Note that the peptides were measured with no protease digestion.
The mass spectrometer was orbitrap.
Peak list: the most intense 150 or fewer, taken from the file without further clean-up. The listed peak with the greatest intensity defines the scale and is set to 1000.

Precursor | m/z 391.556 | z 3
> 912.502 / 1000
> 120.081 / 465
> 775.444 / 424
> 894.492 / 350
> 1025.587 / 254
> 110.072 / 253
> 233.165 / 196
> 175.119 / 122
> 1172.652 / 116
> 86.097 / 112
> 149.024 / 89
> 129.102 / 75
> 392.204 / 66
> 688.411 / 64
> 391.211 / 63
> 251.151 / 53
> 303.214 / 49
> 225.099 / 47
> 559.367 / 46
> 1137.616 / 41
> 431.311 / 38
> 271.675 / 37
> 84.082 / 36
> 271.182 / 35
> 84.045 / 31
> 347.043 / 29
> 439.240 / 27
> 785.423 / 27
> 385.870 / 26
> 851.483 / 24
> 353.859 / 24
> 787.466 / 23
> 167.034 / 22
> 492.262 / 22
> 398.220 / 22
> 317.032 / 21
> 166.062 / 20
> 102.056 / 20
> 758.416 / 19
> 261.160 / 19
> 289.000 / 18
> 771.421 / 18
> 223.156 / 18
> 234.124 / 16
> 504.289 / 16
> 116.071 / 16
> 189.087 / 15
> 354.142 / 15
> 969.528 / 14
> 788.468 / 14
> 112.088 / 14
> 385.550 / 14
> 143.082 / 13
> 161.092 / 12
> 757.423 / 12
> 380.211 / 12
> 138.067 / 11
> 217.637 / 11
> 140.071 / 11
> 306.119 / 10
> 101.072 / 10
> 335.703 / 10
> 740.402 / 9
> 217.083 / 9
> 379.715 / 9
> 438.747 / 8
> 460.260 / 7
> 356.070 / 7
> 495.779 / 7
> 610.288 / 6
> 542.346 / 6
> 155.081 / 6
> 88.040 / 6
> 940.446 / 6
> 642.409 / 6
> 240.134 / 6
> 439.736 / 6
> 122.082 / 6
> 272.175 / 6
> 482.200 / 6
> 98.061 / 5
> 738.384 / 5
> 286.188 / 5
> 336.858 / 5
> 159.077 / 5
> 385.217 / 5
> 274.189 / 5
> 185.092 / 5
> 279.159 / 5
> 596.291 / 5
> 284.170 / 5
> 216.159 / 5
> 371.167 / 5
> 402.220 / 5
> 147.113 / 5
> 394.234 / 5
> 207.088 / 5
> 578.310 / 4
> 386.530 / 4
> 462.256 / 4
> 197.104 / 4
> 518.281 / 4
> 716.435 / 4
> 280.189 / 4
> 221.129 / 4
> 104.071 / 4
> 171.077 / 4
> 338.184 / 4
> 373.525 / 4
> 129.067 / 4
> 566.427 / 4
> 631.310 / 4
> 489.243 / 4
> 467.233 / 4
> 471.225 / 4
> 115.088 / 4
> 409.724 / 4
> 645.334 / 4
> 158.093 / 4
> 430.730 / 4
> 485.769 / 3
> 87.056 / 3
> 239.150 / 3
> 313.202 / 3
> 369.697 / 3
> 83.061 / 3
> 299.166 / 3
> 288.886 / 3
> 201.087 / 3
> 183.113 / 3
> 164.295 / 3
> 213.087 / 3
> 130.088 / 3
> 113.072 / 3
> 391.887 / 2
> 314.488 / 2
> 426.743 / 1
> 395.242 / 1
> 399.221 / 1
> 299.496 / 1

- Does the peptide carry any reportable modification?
  No, nothing to report.

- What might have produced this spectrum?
  FLHSEQKKR
Posterior probability: 0.99

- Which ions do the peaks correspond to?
  Imm-E-H2O 84.045; Imm-K-NH3 84.082; Imm-L/I 86.097; Imm-Q 101.072; Imm-E 102.056; Imm-H 110.072; Imm-R-NH3 112.088; Imm-F 120.081; y(1)-NH3 158.093; y(1) 175.119; int(SE-CO) 189.087; int(HS-CO) 197.104; int(HS-H2O) 207.088; y(3) 2+ 216.159; int(SE) 217.083; int(LH-CO) 223.156; int(HS) 225.099; a(2) 233.165; b(4)-H2O 2+ 234.124; int(LH) 251.151; b(2) 261.160; y(4)-NH3 2+ 271.675; y(4)-NH3 2+ iso1 272.175; y(4) 2+ 280.189; y(2)-NH3 286.188; y(2) 303.214; y(5)-H2O 2+ 335.703; int(LHS) 338.184; int(HSE) 354.142; y(6)-NH3 2+ 379.715; b(3)-H2O 380.211; parent-H2O 3+ 385.550; b(3) 398.220; b(3) iso1 399.221; y(3) 431.311; int(HSEQ) 482.200; y(8)-H2O 2+ 504.289; y(4)-NH3 542.346; y(4) 559.367; y(5) 688.411; y(6)-NH3 758.416; y(6) 775.444; y(7)-H2O 894.492; y(7) 912.502; y(8) 1025.587; parent 1172.652

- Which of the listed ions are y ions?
  y1, y2, y3, y4, y5, y6, y7 and y8.

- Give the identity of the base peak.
  m/z 912.502 = y(7); the last 7 residues (HSEQKKR), charge 1+.

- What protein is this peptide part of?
  Osteopetrosis-associated transmembrane protein 1 (OSTM1, Q86WC4), residues 304 to 312.

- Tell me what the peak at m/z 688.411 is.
  The signal at m/z 688.411 is annotated y(5): the last 5 residues (EQKKR), charge 1+.